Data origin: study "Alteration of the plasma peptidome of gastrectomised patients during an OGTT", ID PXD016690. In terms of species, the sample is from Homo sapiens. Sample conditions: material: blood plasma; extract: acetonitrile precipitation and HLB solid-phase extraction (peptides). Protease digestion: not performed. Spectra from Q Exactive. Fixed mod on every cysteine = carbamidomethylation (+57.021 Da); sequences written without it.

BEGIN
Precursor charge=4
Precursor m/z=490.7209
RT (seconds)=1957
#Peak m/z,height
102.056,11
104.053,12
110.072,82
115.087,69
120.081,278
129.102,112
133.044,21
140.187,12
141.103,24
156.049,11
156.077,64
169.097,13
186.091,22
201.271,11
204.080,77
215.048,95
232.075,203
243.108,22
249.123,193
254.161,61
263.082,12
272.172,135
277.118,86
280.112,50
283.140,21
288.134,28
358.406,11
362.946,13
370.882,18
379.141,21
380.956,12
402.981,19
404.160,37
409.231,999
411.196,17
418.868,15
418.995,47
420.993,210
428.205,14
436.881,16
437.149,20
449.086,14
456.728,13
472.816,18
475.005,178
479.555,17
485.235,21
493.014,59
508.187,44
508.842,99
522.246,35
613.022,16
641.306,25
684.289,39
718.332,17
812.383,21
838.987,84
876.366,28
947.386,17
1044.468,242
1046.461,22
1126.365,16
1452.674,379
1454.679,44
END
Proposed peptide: ACFEPANQMVKCDPRH 90%
Modifications: only the fixed ones | Chemical formula: C81H126N26O25S3 | Bond coverage: 7 of 15 | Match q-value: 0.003 | Measured neutral mass: 1958.854 Da | Order not shown by the fragments: A1-C2, P5-V10, C12-D13, P14-R15
Explained peaks: 102.06 (Imm-E); 104.05 (Imm-M); 110.07 (Imm-H); 120.08 (Imm-F); 133.04 (Imm-C(cam)); 141.10 (internal PA-CO); 156.08 (y1+); 169.10 (internal PA); 204.08 (a2+); 232.08 (b2+); 243.11 (internal NQ); 249.12 (internal FE-CO); 254.16 (internal PR); 277.12 (internal FE); 283.14 (internal PAN); 379.14 (b3+); 404.16 (internal KCD); 409.23 (y3+); 411.20 (internal PANQ); 437.15 (internal CFE); 508.19 (b4+); 641.31 (internal PANQMV); 684.29 (y5+); 718.33 (y12-NH3++); 812.38 (y6+); 1452.67 (y12+)